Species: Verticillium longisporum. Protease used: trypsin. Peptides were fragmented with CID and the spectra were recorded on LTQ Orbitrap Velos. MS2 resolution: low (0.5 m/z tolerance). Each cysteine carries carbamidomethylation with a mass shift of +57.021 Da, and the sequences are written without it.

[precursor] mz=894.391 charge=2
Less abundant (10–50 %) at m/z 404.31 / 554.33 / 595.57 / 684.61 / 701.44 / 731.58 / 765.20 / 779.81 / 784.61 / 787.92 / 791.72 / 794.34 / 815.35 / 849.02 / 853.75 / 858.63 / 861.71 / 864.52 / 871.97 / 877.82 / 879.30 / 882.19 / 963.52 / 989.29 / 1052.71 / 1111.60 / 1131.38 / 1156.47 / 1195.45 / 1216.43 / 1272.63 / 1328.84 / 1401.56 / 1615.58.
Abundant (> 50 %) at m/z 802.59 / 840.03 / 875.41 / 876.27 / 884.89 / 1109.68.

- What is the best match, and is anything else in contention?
  - TAVDEYGYSTFTYDR | 99%

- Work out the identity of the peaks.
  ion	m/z
y4	554.33
y5	701.44
y6	802.59
y8	1052.71
y9	1109.68
y10	1272.63
y11	1401.56
precursor-H2O(2+)	884.89

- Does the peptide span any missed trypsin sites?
  Missed cleavages: none.

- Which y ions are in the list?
  y4, y5, y6, y8, y9, y10 and y11.

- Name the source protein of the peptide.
  Transcription initiation factor TFIID subunit 4 (BN1708_002000, A0A0G4KGW8), residues 916 to 930; number of other genes with the same peptide: 5.